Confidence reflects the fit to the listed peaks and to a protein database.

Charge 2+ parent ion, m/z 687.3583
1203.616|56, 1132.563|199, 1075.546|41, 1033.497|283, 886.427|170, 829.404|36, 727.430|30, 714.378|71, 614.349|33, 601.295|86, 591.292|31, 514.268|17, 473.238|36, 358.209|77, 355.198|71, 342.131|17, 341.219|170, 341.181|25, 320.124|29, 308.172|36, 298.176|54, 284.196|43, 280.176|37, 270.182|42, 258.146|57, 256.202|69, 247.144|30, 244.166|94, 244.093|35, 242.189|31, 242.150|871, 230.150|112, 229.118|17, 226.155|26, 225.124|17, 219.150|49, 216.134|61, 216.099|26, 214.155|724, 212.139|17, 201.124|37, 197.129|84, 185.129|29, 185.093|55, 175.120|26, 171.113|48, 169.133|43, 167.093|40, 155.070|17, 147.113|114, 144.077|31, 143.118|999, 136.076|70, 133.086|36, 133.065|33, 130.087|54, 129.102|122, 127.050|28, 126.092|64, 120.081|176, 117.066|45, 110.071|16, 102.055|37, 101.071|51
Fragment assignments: 143.118 a1 | 242.150 b2 | 214.155 a2 | 1033.497 y10 | 1132.563 y11 | 120.081 Imm-F | 341.219 b3 | 886.427 y9 | 129.102 y1-18 | 147.113 y1 | 244.166 y2 | 601.295 y6 | 358.209 y3 | 714.378 y7 | 130.087 y1-17 | 219.150 int(VF-28) | 171.113 b1 | 201.124 int(DL-28) | 473.238 y4 | 829.404 y8 | 244.093 int(GAD) | 247.144 int(VF) | 320.124 int(FGD) | 226.155 y2-18 | 341.181 y3-17 | 229.118 int(DL)
Best match: (+57.02)-LAVFGDLGADNPK
Match probability: 0.85
PTMs: carbamidomethylation on the N-terminus
Formula: C61H96N16O20
Mass error: +2.4 ppm
Bond coverage: 11 of 12
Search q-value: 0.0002
Taxon: Homo sapiens
Precursor neutral mass: 1372.702 Da
Order not shown by the fragments: G8-A9

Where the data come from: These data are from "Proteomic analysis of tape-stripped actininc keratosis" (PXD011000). Sample species: Homo sapiens. The study evaluates tape stripping of the stratum corneum as a non-invasive way to profile the skin proteome in actinic keratosis. Tape strips from lesional and normal skin of five patients were analysed by label-free LC-MS/MS, each in two technical replicate injections. Tape-stripped stratum corneum; RapiGest extraction with sonication and heating, TCEP reduction, iodoacetamide alkylation, trypsin digestion, Oasis HLB desalting; label-free LC-MS/MS on Q Exactive. Sample conditions: material: skin stratum corneum (tape strip); clinical group: actinic keratosis lesion. The protein sample was treated with trypsin for digestion. Instrument: Q Exactive (fragmentation by HCD).